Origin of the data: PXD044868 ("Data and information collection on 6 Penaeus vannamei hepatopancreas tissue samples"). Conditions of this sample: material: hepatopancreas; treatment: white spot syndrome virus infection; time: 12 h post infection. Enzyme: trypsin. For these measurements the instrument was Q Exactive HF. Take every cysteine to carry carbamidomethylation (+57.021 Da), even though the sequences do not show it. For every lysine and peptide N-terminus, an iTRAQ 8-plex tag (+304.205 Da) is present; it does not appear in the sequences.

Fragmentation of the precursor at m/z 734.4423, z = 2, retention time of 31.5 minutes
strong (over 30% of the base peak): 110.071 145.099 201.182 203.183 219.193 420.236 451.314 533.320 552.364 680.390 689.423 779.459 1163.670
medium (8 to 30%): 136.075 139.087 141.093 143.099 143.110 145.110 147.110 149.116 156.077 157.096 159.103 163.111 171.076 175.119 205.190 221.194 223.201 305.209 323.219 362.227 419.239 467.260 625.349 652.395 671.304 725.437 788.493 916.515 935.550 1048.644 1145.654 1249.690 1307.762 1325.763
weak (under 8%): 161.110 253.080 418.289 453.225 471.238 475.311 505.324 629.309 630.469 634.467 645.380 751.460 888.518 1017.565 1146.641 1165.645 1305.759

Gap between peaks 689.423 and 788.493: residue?
gap=99.070; residue=valine (V); residue mass=99.068

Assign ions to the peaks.
110.071 = imm H, 420.236 = b1+, 451.314 = y1+, 505.324 = a2+, 533.320 = b2+, 552.364 = y2+, 652.395 = a3+, 680.390 = b3+, 689.423 = y3+, 725.437 = precursor-H2O++, 751.460 = a4+, 779.459 = b4+, 788.493 = y4+, 888.518 = a5+, 916.515 = b5+, 935.550 = y5+, 1017.565 = b6+, 1048.644 = y6+

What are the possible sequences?
DLFVHTK
Est. probability: 99%

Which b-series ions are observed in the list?
b1, b2, b3, b4, b5 and b6.

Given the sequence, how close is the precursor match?
The theoretical m/z is 734.4426, which gives an error of -0.4 ppm.

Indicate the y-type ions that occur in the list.
y1, y2, y3, y4, y5 and y6.